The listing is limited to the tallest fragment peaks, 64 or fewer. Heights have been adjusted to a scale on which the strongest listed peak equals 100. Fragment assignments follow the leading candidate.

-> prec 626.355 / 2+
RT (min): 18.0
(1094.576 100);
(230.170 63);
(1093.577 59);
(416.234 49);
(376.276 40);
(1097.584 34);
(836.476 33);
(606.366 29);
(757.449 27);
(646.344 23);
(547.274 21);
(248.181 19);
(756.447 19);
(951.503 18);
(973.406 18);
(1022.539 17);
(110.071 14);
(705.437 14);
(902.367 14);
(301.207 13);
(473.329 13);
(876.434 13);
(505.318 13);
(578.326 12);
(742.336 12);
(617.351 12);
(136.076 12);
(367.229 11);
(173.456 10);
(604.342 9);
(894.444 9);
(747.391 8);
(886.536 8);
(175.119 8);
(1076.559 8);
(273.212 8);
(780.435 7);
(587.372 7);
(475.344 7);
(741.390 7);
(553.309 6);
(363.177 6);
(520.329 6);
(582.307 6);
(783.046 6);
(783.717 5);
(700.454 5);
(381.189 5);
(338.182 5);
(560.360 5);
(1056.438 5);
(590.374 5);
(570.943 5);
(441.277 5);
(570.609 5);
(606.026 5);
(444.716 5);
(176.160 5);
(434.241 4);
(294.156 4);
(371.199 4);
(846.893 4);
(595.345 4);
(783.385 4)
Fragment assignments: 230.170 -> tag ion, 416.234 -> b2, 376.276 -> y1, 836.476 -> y5, 606.366 -> y3, 646.344 -> b4, 547.274 -> b3, 951.503 -> y6, 705.437 -> y4, 301.207 -> b1, 876.434 -> b6, 505.318 -> y2, 617.351 -> precursor-H2O++, 747.391 -> b5, 273.212 -> a1
Candidate: (tmt)-ADMVTEK(tmt)
Chance of being right: 99%
Other contenders: none close
Formula: C48[13C]8H96N10[15N]2O17S; Theoretical neutral mass: 1250.6946 Da; Intensity explained: 38%; Backbone bonds with an ion: 6 of 6; Taxon: Homo sapiens; Observed mass: 1250.695 Da

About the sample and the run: The sample analysed here came from Homo sapiens. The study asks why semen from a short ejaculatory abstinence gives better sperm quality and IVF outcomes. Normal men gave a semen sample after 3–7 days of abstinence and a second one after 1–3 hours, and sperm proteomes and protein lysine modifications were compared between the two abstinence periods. Sample conditions: material: sperm from semen; clinical group: normal. enzyme=trypsin. Fragmentation was carried out by HCD, with Orbitrap Fusion as the instrument.